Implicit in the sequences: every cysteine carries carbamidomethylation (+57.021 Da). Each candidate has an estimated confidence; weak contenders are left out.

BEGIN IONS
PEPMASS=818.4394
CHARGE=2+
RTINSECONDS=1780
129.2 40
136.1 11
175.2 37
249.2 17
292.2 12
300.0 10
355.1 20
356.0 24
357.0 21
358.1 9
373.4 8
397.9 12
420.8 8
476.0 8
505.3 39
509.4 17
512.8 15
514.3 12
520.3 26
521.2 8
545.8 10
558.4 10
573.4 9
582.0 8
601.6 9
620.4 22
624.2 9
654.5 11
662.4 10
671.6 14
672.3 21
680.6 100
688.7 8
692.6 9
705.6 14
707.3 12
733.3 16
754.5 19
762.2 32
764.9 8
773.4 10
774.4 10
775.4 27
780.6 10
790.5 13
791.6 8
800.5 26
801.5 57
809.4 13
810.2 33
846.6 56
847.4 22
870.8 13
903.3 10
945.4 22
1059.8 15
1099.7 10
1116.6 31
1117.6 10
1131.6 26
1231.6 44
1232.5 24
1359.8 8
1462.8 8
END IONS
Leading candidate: LYKDGNVLIDSKDR, probability 99%
Modified residues: none
Elemental formula: C71H118N20O24
Monoisotopic mass: 1634.8628 Da
Precursor mass error: +0.9 ppm
Intensity explained: 50%
Cleavages seen: 10 of 13
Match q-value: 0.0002
Annotated peaks:
| m/z | ion |
|---|---|
| 175.2 | y1 |
| 505.3 | y4 |
| 620.4 | y5 |
| 733.3 | y6 |
| 846.6 | y7 |
| 1059.8 | y9 |
| 1116.6 | y10 |
| 1231.6 | y11 |
| 1359.8 | y12 |
| 680.6 | y12++ |
| 762.2 | y13++ |
| 520.3 | b4 |
| 790.5 | b7 |
| 1131.6 | b10 |
| 671.6 | y12-H2O++ |
| 773.4 | b7-NH3 |
| 249.2 | a2 |
| 809.4 | precursor-H2O++ |
| 136.1 | immonium Y |
| 521.2 | b4 isotope |
| 791.6 | b7 isotope |
| 847.4 | y7 isotope |
| 1117.6 | y10 isotope |
| 1232.5 | y11 isotope |

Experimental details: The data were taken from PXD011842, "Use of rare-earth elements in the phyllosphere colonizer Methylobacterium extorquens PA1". In terms of species, the sample is from Methylorubrum extorquens PA1. Sample conditions: strain: PA1; material: bacterial cells. Enzymatic digestion was performed using trypsin. Setup: Orbitrap Fusion, HCD. The fragment scans are low resolution (about ±0.5 m/z).